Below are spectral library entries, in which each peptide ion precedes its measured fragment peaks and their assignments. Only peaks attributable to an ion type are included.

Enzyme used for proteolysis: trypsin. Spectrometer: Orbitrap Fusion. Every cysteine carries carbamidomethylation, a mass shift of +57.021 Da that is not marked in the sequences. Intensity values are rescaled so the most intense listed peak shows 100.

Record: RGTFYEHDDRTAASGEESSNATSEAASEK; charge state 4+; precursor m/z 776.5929
```
    363.187 / 38 <y3>
    434.223 / 23 <y4>
    505.261 / 35 <y5>
    507.568 / 7 <b13+++>
    598.600 / 23 <b16+++>
    634.302 / 26 <y6>
    641.612 / 15 <b17+++>
    721.337 / 47 <y7>
    725.329 / 17 <b12++>
    754.354 / 23 <b6>
    760.847 / 22 <b13++>
    761.334 / 8 <b21+++>
    795.361 / 7 <b14-H2O++>
    804.365 / 23 <b14++>
    822.383 / 75 <y8>
    832.873 / 51 <b15++>
    875.403 / 7 <y9-H2O>
    888.890 / 7 <b16-NH3++>
    893.423 / 34 <y9>
    897.394 / 100 <b16++>
    961.916 / 61 <b17++>
    990.435 / 13 <y10-NH3>
    996.427 / 29 <b18-H2O++>
    1006.436 / 45 <b8>
    1007.455 / 27 <y10>
    1039.945 / 27 <b19-H2O++>
    1048.947 / 15 <b19++>
    1105.969 / 15 <b20++>
    1121.460 / 13 <b9>
```
Estimated probability: 0.99